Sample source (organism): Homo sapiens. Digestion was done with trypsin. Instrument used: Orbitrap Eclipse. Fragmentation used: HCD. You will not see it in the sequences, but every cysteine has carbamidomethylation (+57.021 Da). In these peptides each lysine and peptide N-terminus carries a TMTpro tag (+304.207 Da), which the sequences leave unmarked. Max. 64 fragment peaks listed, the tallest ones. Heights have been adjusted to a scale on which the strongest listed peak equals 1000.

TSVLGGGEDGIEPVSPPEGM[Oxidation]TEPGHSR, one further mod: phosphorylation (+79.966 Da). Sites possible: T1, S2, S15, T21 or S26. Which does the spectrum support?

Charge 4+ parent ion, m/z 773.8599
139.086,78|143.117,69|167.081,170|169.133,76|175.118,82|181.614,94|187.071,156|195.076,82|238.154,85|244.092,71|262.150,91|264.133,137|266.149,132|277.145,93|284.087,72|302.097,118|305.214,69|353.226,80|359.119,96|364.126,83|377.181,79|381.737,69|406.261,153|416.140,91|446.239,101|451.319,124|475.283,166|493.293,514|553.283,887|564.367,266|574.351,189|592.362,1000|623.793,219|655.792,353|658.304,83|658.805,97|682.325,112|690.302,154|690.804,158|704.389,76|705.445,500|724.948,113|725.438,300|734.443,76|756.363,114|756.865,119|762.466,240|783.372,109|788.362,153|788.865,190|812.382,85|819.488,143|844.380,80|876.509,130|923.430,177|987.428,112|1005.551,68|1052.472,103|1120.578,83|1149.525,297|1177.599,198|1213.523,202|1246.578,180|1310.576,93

The site is S15: TSVLGGGEDGIEPVS[Phospho]PPEGM[Oxidation]TEPGHSR. The site that agrees with y12²⁺ at 655.792, y9 at 987.428 and y11 at 1213.523 is S15 and not T21. The assignment to S15 agrees with y5 at 553.283, y12²⁺ at 655.792 and y11 at 1213.523, while the assignment to S26 does not. S15 accounts for b2 at 493.293, b3 at 592.362 and b4 at 705.445, which S2 cannot do.

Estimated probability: 99%
Peak labels:
* 592.362 = b3
* 553.283 = y5
* 493.293 = b2
* 705.445 = b4
* 655.792 = y12²⁺
* 1149.525 = y11-CH4SO
* 564.367 = a3
* 762.466 = b5
* 623.793 = y12-CH4SO²⁺
* 1213.523 = y11
* 1177.599 = b10
* 788.865 = y15-H3PO4²⁺ M+1
* 574.351 = b3-H2O
* 1246.578 = y12-CH4SO
* 923.430 = y9-CH4SO
* 475.283 = b2-H2O
* 690.804 = y13-H3PO4²⁺ M+1
* 187.071 = internal GE
* 690.302 = y13-H3PO4²⁺
* 406.261 = b1
* 788.362 = y15-H3PO4²⁺
* 819.488 = b6
* 876.509 = b7
* 302.097 = internal GED
* 682.325 = y6
* 987.428 = y9
* 783.372 = y7
* 1052.472 = y10-CH4SO
* 359.119 = internal GGED
* 277.145 = y5²⁺
* 1310.576 = y12
* 262.150 = y2
* 1120.578 = b9
* 364.126 = internal PVS[Phospho]
* 175.118 = y1
* 284.087 = internal GED-H2O
* 244.092 = internal GGE
* 305.214 = intact tag
* 1005.551 = b8